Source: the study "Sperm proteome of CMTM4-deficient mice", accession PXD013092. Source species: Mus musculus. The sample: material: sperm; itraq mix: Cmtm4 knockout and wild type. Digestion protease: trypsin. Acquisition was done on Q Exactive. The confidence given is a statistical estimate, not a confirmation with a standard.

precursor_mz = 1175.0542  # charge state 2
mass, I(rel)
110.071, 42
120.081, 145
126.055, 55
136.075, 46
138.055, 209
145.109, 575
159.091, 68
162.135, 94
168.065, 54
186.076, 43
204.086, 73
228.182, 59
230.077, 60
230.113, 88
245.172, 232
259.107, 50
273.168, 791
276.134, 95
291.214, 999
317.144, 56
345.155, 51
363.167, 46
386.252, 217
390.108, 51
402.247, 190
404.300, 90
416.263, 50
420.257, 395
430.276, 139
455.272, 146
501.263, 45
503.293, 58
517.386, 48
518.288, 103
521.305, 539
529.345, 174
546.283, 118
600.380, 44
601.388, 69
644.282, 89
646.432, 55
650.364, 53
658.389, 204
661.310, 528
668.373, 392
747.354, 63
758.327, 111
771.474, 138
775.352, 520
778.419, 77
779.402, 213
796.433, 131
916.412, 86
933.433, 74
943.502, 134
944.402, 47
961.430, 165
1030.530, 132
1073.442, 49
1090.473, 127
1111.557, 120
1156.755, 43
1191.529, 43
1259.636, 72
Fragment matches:
291.21,y1 +K(+144.10)
420.26,y2 +E
521.31,y3 +T
668.37,y4 +F
796.43,y5 +Q
943.50,y6 +F
1030.53,y7 +S
1259.64,y9 +TQ
273.17,b1 +(+144.10)-Q
386.25,b2 +L
546.28,b3 +C(+57.02)
661.31,b4 +D
775.35,b5 +N
961.43,b6 +W
1090.47,b7 +E
1191.53,b8 +T
402.25,y2-H2O
503.29,y3-H2O
650.36,y4-H2O
778.42,y5-H2O
779.40,y5-NH3
644.28,b4-NH3
758.33,b5-NH3
944.40,b6-NH3
1073.44,b7-NH3
245.17,a1
518.29,a3
747.35,a5
933.43,a6
230.08,int DN
230.11,int TQ
276.13,int FQ
317.14,int TQS
345.16,int QSF-H2O
363.17,int QSF
390.11,int C(+57.02)DN
120.08,immonium F
159.09,immonium W
145.11,whole tag
Suggested sequence: (+144.10)-QLC(+57.02)DNWETQSFQFTEK(+144.10), 0.99
Calculated monoisotopic mass: 2348.0987 Da
Bond coverage: 15 of 15
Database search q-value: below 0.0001